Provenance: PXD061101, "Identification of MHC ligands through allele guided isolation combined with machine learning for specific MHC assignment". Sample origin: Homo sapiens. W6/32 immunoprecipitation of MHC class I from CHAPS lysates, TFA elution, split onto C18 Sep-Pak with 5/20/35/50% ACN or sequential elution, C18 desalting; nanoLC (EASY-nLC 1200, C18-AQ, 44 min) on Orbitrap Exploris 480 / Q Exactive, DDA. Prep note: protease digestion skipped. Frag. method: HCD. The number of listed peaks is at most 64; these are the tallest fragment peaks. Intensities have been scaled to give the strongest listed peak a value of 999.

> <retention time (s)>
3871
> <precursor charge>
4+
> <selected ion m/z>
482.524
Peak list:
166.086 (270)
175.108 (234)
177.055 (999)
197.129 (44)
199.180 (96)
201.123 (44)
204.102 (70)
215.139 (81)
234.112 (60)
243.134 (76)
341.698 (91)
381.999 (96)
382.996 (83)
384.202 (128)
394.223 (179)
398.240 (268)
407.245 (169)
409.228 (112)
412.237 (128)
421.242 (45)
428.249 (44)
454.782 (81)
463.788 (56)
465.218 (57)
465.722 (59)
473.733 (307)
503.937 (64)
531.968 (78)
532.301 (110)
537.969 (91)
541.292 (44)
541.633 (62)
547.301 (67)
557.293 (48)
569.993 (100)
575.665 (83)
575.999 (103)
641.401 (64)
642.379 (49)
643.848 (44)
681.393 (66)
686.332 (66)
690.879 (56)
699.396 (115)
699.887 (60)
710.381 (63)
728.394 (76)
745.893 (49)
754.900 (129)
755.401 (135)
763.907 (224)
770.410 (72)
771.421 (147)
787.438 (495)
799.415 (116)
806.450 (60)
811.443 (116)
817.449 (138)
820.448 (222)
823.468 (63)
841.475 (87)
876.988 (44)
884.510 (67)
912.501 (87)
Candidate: EDKKNIILEEGKEILVG
Certainty: 90%
Modifications: none; Molecular formula: C85H147N21O29; Calculated monoisotopic mass: 1926.0674 Da; Share of listed intensity explained: 22%; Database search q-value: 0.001; Protein match: Cofilin-1 (CFL1, P23528); Precursor neutral mass: 1926.067 Da
Interpreted peaks:
y2	175.11
b7-H2O++	412.24
b7++	421.24
internal GKEI	428.25
b14+++	547.30
b6-H2O	710.38
b6	728.39
b13-H2O++	754.90
b13-H2O++ isotope	755.40
b13++	763.91
b14-H2O++	811.44
b14++	820.45
b7-H2O	823.47
b7	841.48
b15++	876.99